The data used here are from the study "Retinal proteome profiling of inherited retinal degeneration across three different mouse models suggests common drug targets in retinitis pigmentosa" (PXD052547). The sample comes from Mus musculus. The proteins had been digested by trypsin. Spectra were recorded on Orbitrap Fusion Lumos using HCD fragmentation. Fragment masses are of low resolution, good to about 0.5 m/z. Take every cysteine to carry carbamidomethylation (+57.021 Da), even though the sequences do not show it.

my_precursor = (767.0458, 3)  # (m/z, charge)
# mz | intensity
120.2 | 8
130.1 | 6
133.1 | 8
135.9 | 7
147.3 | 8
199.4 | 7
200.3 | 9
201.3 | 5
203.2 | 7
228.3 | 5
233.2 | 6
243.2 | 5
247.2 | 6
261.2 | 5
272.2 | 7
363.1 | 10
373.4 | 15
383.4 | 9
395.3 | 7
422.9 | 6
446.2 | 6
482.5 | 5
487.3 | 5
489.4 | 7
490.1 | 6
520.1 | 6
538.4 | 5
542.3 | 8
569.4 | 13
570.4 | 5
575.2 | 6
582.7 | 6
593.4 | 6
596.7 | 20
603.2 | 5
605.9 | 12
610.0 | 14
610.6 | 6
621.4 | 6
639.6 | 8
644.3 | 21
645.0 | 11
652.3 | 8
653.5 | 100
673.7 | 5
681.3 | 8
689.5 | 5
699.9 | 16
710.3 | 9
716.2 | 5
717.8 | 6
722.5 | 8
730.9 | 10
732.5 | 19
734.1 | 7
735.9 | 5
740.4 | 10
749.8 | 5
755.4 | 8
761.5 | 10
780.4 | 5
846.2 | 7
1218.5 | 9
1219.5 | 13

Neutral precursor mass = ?
2298.116 Da, from (m/z − 1.00728) × 3.

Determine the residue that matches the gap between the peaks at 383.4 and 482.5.
The gap equals 99.1 and corresponds to valine (V), which has a residue mass of 99.1.

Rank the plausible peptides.
SDCTEFVNQPYLLYSVHVK
P(correct): 0.99
Close rivals: none

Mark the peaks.
y6 = 732.5; y17+++ = 699.9; y10++ = 610.0; y5 = 569.4; b3 = 363.1; y12++ = 730.9; b6 = 740.4; precursor-H2O+++ = 761.5; y3 = 383.4; y10 = 1218.5; imm F = 120.2; b2 = 203.2; y1-NH3 = 130.1; b5 = 593.4; b4-H2O = 446.2; b5-H2O = 575.2; y5 M+1 = 570.4; y13++ = 780.4; y2-H2O = 228.3; y4 = 482.5

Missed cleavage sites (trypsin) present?
No site was missed.

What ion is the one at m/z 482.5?
The ion y4 accounts for m/z 482.5: the last 4 residues (VHVK), charge 1+.

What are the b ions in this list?
b2, b3, b5 and b6.